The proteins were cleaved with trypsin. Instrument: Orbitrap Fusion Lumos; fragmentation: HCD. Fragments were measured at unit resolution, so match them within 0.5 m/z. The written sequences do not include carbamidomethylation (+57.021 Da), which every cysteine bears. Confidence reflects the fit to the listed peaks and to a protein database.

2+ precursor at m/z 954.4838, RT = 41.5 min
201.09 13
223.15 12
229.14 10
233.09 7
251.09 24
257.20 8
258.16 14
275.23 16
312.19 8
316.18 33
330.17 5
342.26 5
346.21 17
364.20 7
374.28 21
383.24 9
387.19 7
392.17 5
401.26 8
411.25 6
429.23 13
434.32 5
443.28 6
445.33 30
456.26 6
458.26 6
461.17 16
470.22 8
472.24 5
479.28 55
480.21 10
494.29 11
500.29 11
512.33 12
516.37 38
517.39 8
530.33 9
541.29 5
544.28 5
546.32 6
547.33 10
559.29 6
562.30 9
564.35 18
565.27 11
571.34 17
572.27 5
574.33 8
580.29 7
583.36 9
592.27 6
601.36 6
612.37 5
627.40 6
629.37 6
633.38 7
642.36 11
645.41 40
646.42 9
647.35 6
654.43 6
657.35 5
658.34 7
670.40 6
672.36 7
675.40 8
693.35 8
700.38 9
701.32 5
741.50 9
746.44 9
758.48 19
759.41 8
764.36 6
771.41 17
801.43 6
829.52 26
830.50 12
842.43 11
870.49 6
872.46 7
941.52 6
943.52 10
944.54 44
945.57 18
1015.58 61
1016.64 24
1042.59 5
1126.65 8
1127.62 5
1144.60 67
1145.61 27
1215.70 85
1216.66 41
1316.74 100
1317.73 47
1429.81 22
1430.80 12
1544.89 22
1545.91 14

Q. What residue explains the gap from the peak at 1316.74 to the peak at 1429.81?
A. Delta = 113.07; match: leucine or isoleucine (L/I) (residue mass 113.08).

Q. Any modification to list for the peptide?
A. No, nothing to report.

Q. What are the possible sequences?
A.
1) YSLDLTAEADAIEAAVQK (very strong, 99%)

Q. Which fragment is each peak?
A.
ion	m/z
y13	1316.74
y12	1215.70
y11	1144.60
y10	1015.58
b4	479.28
y13+i	1317.73
y9	944.54
y12+i	1216.66
y6	645.41
y5	516.37
y4	445.33
y11+i	1145.61
y8	829.52
b2	251.09
y10+i	1016.64
y14	1429.81
y15	1544.89
y3	374.28
y7	758.48
a5	564.35
b3-H2O	346.21
b4-H2O	461.17
y2	275.23
y15+i	1545.91
y2-NH3	258.16
y14+i	1430.80
a2	223.15
y8+i	830.50
b4+i	480.21
y6+i	646.42
b7-H2O	746.44
y7-NH3	741.50
y11-H2O	1126.65
b5-H2O	574.33
b6-H2O	675.40
b6	693.35
y2-H2O	257.20
y7+i	759.41
y5+i	517.39
b2-H2O	233.09
b3	364.20
b5	592.27
b7	764.36
y6-H2O	627.40

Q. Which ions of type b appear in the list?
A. b2, b3, b4, b5, b6 and b7.